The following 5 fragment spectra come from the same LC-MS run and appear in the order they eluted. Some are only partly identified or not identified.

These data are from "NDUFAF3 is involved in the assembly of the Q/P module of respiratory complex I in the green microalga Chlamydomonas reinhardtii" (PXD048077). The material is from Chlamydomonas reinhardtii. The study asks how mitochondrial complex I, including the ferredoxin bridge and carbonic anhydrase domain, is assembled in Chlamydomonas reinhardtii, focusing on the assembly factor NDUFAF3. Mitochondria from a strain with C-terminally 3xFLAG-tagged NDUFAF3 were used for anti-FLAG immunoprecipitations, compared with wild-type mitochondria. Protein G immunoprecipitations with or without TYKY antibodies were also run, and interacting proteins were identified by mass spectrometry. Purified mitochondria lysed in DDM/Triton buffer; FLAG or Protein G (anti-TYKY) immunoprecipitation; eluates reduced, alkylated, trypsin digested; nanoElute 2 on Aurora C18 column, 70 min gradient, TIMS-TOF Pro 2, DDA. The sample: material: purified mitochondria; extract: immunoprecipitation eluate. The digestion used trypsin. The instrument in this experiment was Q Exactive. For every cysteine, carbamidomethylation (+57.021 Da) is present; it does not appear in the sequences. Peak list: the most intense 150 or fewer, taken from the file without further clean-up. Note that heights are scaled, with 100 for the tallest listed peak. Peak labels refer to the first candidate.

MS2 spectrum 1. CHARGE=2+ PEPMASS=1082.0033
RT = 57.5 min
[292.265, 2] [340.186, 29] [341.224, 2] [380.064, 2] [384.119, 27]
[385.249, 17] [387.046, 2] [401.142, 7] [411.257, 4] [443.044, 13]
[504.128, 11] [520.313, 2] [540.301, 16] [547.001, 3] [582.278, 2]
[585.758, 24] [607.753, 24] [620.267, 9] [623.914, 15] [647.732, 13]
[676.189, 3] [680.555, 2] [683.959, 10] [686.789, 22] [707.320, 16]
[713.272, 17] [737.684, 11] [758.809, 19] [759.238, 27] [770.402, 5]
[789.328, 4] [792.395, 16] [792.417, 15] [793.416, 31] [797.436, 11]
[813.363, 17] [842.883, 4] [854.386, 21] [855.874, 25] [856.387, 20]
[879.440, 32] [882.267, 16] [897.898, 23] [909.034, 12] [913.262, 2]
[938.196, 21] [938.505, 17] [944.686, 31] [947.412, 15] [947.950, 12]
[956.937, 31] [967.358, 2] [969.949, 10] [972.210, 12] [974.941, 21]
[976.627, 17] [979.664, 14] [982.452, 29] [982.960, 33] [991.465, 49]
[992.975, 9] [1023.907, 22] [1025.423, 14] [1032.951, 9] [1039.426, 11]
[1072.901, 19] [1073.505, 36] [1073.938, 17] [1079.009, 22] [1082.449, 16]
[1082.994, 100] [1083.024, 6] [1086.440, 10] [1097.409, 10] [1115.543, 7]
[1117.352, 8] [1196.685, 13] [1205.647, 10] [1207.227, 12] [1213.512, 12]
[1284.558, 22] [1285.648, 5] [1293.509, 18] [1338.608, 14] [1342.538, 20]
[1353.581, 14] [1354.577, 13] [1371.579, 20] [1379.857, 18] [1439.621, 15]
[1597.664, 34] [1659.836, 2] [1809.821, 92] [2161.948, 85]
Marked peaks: 792.417 is y7, 879.440 is y8, 401.142 is b4, 967.358 is b9, 1213.512 is b11, 1284.558 is b12, 1371.579 is b13, 1597.664 is b15, 855.874 is b16++, 1809.821 is b17, 991.465 is b19++, 384.119 is b4-NH3, 789.328 is b8-H2O, 1097.409 is b10-NH3, 1353.581 is b13-H2O, 947.412 is b18-NH3++, 982.452 is b19-H2O++, 340.186 is PEL internal, 540.301 is PELVT internal, 982.960 is b19-H2O++ M+1, 1354.577 is b13-H2O M+1
Peptide: NDGNPATHCFVASPELVTAY
Match confidence: 90%
Molecular formula: C94H139N25O32S; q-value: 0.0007; Protein's organism: Chlamydomonas reinhardtii; Measured neutral mass: 2161.992 Da; Order taken from the database: N1-N4, P5-C9, F10-V11, P14-E15, T18-A19

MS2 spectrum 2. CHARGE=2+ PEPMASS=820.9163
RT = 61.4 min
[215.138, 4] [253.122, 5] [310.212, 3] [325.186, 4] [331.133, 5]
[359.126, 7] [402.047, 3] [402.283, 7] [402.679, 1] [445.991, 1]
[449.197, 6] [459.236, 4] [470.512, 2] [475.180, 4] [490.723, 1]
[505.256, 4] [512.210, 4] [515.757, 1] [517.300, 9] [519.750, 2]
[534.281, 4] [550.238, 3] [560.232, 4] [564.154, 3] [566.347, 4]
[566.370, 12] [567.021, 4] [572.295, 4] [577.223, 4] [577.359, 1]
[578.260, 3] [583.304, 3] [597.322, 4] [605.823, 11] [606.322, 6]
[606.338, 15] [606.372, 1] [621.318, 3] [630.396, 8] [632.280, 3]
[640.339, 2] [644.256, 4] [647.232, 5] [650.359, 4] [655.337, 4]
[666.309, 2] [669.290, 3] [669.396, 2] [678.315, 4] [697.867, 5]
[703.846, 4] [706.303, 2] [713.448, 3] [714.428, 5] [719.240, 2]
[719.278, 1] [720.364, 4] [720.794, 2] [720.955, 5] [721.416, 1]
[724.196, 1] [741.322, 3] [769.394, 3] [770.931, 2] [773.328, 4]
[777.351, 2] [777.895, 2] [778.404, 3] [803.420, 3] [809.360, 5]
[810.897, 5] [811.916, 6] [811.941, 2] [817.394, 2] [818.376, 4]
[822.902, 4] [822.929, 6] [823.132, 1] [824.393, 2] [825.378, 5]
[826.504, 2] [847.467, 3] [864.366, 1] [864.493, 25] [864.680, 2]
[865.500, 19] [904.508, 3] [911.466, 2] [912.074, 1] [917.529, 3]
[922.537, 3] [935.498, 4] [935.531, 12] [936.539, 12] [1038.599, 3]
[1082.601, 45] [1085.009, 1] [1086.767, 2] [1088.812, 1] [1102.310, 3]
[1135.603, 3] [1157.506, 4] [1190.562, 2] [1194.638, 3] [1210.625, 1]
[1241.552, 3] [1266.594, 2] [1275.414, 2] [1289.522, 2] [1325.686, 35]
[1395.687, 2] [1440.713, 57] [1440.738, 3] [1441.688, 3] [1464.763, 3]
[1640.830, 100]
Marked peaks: 402.283 is y3, 630.396 is y5, 864.493 is y7, 935.531 is y8, 1082.601 is y9, 1325.686 is y11, 1440.713 is y12, 706.303 is b6, 777.351 is b7, 864.366 is b8, 847.467 is y7-NH3, 917.529 is y8-H2O, 597.322 is y10-NH3++, 811.916 is prec-H2O++, 1640.830 is prec, 865.500 is y7 M+1, 936.539 is y8 M+1
Peptide: SLN[+0.9840]N[+0.9840]QFASFIDKVR
Match confidence: 90%
Other possibilities: SLN[+0.9840]NQ[+0.9840]FASFIDKVR, 10%
Molecular formula: C73H113N19O24; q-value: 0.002; Protein's organism: Homo sapiens; Measured neutral mass: 1639.818 Da; Order taken from the database: S1-L2, N4-Q5, I10-D11, K12-R14

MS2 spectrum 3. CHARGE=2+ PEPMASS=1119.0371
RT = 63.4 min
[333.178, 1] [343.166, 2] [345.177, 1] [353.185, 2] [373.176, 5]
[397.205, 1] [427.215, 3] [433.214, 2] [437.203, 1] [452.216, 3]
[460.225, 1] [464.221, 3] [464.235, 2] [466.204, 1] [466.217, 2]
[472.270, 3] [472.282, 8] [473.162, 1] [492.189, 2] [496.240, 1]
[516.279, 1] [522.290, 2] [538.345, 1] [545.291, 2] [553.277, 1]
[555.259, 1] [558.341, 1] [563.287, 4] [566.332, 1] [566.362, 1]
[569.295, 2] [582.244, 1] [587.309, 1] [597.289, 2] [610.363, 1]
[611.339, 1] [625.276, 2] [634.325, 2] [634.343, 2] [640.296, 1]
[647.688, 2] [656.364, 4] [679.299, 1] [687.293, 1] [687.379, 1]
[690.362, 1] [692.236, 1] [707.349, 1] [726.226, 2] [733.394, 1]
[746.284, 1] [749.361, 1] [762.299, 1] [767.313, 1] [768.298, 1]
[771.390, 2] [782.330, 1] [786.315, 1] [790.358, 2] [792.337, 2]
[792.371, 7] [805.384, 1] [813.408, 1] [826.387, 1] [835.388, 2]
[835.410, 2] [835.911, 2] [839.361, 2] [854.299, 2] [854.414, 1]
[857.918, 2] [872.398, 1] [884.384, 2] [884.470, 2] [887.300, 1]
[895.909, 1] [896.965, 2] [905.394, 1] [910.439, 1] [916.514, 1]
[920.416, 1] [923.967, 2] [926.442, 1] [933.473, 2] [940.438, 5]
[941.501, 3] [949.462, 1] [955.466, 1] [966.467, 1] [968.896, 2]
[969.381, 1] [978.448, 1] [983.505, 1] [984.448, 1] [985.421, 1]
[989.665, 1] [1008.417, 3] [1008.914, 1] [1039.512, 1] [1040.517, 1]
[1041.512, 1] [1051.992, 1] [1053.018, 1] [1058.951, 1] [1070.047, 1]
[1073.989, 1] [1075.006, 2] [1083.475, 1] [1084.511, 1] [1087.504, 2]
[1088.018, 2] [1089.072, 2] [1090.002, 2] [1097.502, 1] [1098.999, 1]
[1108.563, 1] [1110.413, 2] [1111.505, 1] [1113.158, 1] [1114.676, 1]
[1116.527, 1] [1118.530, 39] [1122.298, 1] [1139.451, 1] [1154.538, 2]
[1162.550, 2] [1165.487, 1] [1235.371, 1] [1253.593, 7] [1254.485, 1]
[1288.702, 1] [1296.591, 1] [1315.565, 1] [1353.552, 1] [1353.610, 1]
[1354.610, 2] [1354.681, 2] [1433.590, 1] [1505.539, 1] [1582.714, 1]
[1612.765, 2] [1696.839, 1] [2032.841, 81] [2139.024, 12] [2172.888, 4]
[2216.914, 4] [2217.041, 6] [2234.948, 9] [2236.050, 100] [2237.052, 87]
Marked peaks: 333.178 is y3, 464.221 is y4, 563.287 is y5, 634.325 is y6, 733.394 is y7, 1296.591 is y12, 1353.610 is y13, 373.176 is b4, 656.364 is b7, 771.390 is b8, 884.470 is b9, 941.501 is b10, 640.296 is y12-NH3++, 923.967 is y18-H2O++, 345.177 is a4, 1354.610 is y13 M+1
Peptide: SDAVIGIDLGTTNSCVAVMEGK
Match confidence: 90%
Molecular formula: C92H157N25O35S2; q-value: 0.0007; Protein's organism: Chlamydomonas reinhardtii; Measured neutral mass: 2236.060 Da; Order taken from the database: S1-V4, I5-I7, T11-C15, E20-K22

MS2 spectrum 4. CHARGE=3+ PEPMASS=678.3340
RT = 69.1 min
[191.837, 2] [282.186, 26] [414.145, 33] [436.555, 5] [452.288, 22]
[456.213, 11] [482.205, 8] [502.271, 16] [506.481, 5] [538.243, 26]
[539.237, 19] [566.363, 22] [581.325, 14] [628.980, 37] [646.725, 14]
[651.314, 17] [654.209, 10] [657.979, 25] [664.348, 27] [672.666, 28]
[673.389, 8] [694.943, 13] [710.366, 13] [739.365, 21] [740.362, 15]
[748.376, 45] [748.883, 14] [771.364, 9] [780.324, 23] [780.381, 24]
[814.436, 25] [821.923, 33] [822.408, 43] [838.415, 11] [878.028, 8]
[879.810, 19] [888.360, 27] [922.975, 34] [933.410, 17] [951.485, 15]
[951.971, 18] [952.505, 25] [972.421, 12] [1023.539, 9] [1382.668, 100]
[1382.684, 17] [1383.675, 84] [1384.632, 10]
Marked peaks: 581.325 is y4, 710.366 is y5, 952.505 is y7, 1023.539 is y8, 1382.668 is y12, 748.376 is y13++, 821.923 is y14++, 951.485 is y17++, 538.243 is b5, 651.314 is b6, 739.365 is y13-H2O++, 672.666 is prec-NH3+++, 748.883 is y13++ M+1, 1383.675 is y12 M+1
Peptide: MSATFIGNSTAIQ[+0.9840]EMFKR
Match confidence: 75%
Measured neutral mass: 2031.980 Da

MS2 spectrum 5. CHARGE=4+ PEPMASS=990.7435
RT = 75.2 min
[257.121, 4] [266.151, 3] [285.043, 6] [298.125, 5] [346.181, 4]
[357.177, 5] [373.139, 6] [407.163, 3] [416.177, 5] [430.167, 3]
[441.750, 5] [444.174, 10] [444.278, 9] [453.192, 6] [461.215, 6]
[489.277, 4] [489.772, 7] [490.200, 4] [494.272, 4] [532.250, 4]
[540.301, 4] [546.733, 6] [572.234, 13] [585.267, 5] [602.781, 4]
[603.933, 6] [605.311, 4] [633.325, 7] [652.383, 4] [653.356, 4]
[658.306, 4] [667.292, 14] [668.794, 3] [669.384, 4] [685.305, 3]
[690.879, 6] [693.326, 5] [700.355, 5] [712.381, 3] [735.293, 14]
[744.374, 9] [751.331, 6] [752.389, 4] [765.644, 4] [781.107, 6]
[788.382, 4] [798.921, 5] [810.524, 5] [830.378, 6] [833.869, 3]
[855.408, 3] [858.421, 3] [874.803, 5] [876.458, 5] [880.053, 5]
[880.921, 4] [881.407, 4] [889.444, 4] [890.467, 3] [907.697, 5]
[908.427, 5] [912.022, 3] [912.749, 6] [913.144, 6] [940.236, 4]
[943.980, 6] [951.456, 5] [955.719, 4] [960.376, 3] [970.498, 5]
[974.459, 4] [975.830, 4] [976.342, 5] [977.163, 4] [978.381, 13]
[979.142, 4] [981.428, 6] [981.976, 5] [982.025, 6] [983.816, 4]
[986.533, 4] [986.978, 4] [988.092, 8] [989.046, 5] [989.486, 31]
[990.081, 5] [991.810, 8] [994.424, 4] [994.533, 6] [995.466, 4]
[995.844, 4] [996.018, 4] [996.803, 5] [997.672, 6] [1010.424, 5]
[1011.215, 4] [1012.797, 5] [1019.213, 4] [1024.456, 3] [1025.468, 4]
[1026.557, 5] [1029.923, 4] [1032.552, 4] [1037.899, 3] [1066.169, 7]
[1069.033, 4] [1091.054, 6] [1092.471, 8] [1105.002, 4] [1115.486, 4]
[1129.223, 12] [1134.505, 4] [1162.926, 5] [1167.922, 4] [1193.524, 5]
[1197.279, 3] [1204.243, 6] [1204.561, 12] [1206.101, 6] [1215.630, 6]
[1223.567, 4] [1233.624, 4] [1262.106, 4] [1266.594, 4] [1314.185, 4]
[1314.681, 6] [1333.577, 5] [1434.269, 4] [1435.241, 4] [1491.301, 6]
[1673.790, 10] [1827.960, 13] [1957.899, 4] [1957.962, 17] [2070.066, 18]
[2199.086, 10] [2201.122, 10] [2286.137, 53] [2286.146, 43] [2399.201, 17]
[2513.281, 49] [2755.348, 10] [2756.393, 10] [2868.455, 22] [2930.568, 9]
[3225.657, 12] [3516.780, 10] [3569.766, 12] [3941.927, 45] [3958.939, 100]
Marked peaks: 444.278 is y4, 652.383 is y6, 489.277 is y9++, 1827.960 is y17, 2070.066 is y19, 2199.086 is y20, 2286.137 is y21, 2399.201 is y22, 2513.281 is y23, 2755.348 is y25, 2868.455 is y26, 1491.301 is y27++, 994.533 is y27+++, 943.980 is y34++++, 373.139 is b4, 444.174 is b5, 572.234 is b6, 735.293 is b7, 978.381 is b9, 1204.561 is b11, 1333.577 is b12, 1673.790 is b15, 653.356 is y12-NH3++, 970.498 is y18-NH3++, 1091.054 is y20-H2O++, 3569.766 is y32-NH3, 960.376 is b9-H2O, 416.177 is a5, 3958.939 is prec, 357.177 is DQL internal
Peptide: ADEGAQYDQLIEINLSELEPHVN[+0.9840]GPFTPDLAHPLSK selected as M+1
Match confidence: 85%
Molecular formula: C176H268N44O60; Protein's organism: Chlamydomonas reinhardtii; Measured neutral mass: 3958.945 Da (M+1 peak); Order taken from the database: A1-D2, E3-G4, D8-Q9, L18-E19, P20-T27, P28-L30, A31-H32, P33-K36